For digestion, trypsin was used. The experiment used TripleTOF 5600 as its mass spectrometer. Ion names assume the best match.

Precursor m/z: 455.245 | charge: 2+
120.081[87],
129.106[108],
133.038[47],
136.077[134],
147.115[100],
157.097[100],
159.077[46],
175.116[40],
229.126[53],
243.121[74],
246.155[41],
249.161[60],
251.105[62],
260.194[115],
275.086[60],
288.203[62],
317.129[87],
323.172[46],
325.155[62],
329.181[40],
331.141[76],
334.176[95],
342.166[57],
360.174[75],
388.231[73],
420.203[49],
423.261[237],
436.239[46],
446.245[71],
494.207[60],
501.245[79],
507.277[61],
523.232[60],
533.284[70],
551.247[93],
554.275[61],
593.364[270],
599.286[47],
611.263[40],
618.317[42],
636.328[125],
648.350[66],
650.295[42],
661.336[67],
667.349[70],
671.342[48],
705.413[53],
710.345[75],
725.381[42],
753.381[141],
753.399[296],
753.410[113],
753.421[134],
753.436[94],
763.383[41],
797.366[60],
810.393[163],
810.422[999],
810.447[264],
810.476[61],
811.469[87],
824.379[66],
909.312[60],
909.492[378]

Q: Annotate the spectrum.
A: {"imm. Y": 136.077, "y1": 147.115, "b2": 157.097, "y2": 260.194, "b3": 317.129, "int(GIY)": 334.176, "y3": 423.261, "parent-H2O²⁺": 446.245, "int(C[Carbamidomethyl]GIY)": 494.207, "y5": 593.364, "b6": 650.295, "y6": 753.399, "b7": 763.383, "y7": 810.422, "parent": 909.492}

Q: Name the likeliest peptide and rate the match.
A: VGC[Carbamidomethyl]GIYLK
Conf.: high, 99%
Also possible: -